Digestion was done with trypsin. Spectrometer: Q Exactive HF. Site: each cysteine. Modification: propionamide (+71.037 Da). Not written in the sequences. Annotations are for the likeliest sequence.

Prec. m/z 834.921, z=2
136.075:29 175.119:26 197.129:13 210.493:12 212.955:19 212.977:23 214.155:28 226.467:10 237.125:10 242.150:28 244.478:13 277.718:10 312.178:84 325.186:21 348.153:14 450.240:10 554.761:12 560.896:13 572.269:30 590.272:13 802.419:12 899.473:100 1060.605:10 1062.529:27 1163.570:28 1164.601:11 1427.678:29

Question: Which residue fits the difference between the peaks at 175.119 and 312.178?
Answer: The interval measures 137.059 and matches histidine (H), residue mass 137.059.

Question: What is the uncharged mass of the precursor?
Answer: Applying (m/z − 1.00728) × 2 yields 1667.827 Da.

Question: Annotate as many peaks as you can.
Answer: 175.119 = y1 +R; 312.178 = y2 +H; 590.272 = y4 +YD; 802.419 = y6 +LV; 899.473 = y7 +P; 450.240 = y7++; 1062.529 = y8 +Y; 242.150 = b2 +QL; 325.186 = b3-H2O; 214.155 = a2; 136.075 = Y immonium

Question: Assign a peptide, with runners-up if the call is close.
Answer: QLTYTYPLVYDHR
Posterior probability: 99%
Runners-up: none

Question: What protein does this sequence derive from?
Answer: Deoxyribonuclease-2-alpha (DNASE2, P56541), residues 176 to 188.

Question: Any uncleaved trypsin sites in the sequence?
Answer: There are none.

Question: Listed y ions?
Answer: y1, y2, y4, y6, y7 and y8.

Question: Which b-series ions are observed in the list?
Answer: b2.